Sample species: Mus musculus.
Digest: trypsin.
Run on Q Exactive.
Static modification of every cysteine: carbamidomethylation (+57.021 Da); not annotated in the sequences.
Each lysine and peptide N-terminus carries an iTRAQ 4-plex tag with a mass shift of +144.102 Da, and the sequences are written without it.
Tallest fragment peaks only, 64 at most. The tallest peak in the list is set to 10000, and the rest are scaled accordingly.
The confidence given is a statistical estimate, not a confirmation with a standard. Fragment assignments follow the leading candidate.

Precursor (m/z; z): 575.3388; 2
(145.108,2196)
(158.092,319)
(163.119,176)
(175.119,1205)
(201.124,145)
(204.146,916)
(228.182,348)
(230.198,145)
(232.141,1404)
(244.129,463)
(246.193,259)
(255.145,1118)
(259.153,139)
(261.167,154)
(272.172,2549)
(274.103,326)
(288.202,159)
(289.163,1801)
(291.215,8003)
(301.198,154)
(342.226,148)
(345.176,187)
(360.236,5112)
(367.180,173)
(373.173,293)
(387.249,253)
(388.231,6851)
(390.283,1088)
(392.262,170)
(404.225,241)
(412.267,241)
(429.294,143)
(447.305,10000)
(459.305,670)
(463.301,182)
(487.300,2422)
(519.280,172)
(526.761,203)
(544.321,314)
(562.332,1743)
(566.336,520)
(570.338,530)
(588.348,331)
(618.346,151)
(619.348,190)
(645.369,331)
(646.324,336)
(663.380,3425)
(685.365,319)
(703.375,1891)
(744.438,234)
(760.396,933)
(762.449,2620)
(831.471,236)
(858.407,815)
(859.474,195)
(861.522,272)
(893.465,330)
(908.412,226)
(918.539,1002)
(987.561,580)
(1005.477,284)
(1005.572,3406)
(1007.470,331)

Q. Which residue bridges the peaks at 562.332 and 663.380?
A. The residue matching the gap of 101.048 is threonine (T), residue mass 101.048.

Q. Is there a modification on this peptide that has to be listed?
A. None to report.

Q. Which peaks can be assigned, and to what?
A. 447.305 [y3], 291.215 [y1], 388.231 [b3], 360.236 [a3], 663.380 [y5], 762.449 [y6], 487.300 [b4], 145.108 [intact tag], 703.375 [b6], 289.163 [b2], 562.332 [y4], 232.141 [b1], 390.283 [y2], 918.539 [y8], 760.396 [b7], 204.146 [a1], 459.305 [a4], 570.338 [b5-H2O], 566.336 [prec-H2O++], 588.348 [b5], 645.369 [y5-H2O], 274.103 [int TDG], 685.365 [b6-H2O], 544.321 [y4-H2O], 373.173 [int VTDG], 861.522 [y7], 744.438 [y6-H2O], 261.167 [a2], 201.124 [int VT], 429.294 [y3-H2O]

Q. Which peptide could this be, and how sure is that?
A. SGVVTDGVK, 99%

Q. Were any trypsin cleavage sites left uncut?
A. None.